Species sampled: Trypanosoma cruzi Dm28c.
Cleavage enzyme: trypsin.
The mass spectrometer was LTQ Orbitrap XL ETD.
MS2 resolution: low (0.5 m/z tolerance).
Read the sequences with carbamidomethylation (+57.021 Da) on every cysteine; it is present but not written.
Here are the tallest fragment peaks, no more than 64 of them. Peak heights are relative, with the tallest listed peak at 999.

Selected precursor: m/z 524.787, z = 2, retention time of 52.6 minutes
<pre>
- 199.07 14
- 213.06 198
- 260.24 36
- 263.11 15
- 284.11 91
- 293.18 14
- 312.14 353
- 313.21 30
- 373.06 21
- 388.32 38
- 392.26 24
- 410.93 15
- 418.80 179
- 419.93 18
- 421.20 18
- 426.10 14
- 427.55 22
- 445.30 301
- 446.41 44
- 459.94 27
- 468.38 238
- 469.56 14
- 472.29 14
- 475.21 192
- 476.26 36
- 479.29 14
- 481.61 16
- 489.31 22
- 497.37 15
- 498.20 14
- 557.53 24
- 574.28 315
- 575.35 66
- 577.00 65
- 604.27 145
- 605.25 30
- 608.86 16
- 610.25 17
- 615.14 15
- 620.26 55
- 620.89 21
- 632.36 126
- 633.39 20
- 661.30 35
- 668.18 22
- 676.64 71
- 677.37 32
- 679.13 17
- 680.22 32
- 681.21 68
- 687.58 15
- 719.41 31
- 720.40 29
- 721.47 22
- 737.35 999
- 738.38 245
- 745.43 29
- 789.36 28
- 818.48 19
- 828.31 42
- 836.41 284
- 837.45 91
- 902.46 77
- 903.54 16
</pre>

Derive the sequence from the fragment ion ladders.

Precursor neutral mass is 1047.559 Da (m/z 524.787, charge state 2+).

The y-ion series, read from the C-terminus, with a start of 19.018 (water plus a proton):
y2 260.24: +241.22 = a gap (could be K/Q + L/I, in either order)
y3 388.32: +128.08 = K/Q
y4 445.30: +56.98 = G
y5 574.28: +128.98 = E
y6 737.35: +163.07 = Y
y7 836.41: +99.06 = V
Step from the final y ion to the whole peptide (MH+): 212.16 = a gap (could be D + P, or L/I + V, in either order)

b series, read from the N-terminus, beginning at a proton (1.007):
b2 213.06: +212.05 = a gap (could be D + P, or L/I + V, in either order)
b3 312.14: +99.08 = V
b4 475.21: +163.07 = Y
b5 604.27: +129.06 = E
b6 661.30: +57.03 = G
b7 789.36: +128.06 = K/Q
b8 902.46: +113.10 = L/I
Remaining mass between the last b ion and MH+ - H2O: 128.10 = K/Q

The steps fix {212.05}VYEG(K/Q)L(K/Q), where a mass stands for residues that they leave open. Read L as L or I.

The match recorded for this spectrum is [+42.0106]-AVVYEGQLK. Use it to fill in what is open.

Gap 212.05 -> [+42.0106]-AV (212.116)
Total: 1047.560 Da calculated, 1047.559 Da from the precursor.

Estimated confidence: very strong, 99%
Matched peaks: b2 213.06 | y2 260.24 | a3 284.11 | b3 312.14 | y3 388.32 | y7++ 418.80 | y4 445.30 | y4 iso1 446.41 | y8++ 468.38 | b4 475.21 | b4 iso1 476.26 | y5 574.28 | y5 iso1 575.35 | b5 604.27 | b5 iso1 605.25 | b6 661.30 | y6-H2O 719.41 | y6 737.35 | y6 iso1 738.38 | b7 789.36 | y7 836.41 | y7 iso1 837.45 | b8 902.46 | b8 iso1 903.54